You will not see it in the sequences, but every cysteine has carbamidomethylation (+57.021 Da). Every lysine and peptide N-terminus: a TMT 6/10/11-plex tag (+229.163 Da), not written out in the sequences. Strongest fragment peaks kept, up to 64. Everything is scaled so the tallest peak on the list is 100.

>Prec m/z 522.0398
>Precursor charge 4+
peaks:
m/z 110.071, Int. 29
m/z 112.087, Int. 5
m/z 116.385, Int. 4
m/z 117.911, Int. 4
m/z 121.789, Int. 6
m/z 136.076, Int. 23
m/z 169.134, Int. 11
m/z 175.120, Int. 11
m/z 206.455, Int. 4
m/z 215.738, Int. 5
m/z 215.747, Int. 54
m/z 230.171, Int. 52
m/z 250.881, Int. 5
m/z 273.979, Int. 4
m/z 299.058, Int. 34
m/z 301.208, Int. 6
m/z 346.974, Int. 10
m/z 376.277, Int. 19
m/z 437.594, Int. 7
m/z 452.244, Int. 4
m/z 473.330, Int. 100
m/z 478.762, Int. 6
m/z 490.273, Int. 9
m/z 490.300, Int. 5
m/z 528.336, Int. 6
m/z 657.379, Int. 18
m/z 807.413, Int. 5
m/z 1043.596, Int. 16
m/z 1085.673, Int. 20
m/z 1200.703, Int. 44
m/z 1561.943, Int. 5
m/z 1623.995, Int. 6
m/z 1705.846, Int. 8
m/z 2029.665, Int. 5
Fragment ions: y1 376.277; y2 473.330; b1 301.208; b3 528.336; b4 657.379; b6 1085.673; b7 1200.703; imm. H 110.071; intact tag 230.171
Top candidate: AVQEAKDHCDPK
Estimated confidence: 99%
Formula: C81[13C]12H152N21[15N]3O27S | Mass error: +0.4 ppm | Matched intensity: 54% | Protein match: Alanine aminotransferase 2 (GPT2, Q8TD30) | Protein positions: 251-262 | Precursor neutral mass: 2084.130 Da | Stretches of unproven order: V2-Q3, A5-K6, H8-D10

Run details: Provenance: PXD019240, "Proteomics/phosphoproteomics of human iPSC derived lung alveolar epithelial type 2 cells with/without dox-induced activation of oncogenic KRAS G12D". Organism: Homo sapiens. The sample: strain: iPSC line with NKX2-1 GFP and SFTPC tdTomato reporters; material: iPSC-derived alveolar epithelial type 2 cells; genotype: doxycycline-inducible KRAS G12D in AAVS1; extract: whole proteome; tmt mix: doxycycline vs vehicle. For digestion, trypsin was used. Instrument used: Q Exactive HF-X. Charge deconvolution was applied to those fragments whose charge was readable.